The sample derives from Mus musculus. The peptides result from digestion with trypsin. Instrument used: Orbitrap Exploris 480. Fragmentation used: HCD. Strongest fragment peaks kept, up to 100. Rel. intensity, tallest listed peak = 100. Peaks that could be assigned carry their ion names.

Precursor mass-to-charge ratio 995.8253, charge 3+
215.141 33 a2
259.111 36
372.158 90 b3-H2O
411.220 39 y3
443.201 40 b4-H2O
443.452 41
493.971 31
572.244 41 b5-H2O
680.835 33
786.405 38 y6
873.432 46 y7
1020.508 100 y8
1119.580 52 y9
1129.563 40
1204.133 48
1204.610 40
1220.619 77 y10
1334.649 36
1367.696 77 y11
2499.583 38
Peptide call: EIM(ox)AEIYKNGPVEGAFTVFSDFLTYK (very likely)
Modified residues: oxidation on M3
Chemical formula: C139H205N29O42S
Calculated mass: 2984.4518 Da
Error: +0.8 ppm
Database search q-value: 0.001
Observed mass: 2984.454 Da
Residues whose order the peaks leave open: E1-A15, D21-L23, T24-K26